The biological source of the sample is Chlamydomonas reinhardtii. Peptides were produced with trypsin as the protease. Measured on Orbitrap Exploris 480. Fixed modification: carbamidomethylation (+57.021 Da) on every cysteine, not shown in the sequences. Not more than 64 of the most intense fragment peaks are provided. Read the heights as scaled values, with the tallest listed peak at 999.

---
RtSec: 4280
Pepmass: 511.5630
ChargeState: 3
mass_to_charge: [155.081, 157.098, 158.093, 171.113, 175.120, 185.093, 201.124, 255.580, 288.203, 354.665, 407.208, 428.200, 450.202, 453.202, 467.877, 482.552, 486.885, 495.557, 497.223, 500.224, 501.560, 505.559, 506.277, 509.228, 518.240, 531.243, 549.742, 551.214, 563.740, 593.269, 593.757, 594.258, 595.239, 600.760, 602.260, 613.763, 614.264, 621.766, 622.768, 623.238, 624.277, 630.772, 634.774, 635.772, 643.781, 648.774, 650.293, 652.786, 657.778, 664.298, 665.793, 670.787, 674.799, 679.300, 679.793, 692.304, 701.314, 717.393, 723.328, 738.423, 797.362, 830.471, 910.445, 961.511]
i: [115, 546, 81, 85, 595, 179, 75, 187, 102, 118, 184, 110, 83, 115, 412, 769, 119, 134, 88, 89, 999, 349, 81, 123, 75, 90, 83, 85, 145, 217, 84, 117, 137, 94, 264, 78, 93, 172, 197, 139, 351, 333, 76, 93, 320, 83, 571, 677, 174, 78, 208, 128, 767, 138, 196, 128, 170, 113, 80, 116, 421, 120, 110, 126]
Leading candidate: SPTGEIIFGGETMR with a calcium ion in place of two protons (+37.947 Da) (unlocalised) (prob. 0.90)
Protein match: Photosystem II CP43 reaction center protein (psbC, P10898) | Position in protein: 332-345 | Species: Chlamydomonas reinhardtii
Fragment annotation:
a2: 157.098
y1-NH3: 158.093
y1: 175.120
b2: 185.093
y3: 407.208
y12+++: 450.202
y13+++: 482.552
precursor-H2O+++: 505.559
y4-H2O: 518.240
y5: 593.269
a6: 595.239
b6: 623.238
y11++: 624.277
y6: 650.293
y12-H2O++: 665.793
y12++: 674.799
y13++: 723.328
y7: 797.362
y8: 910.445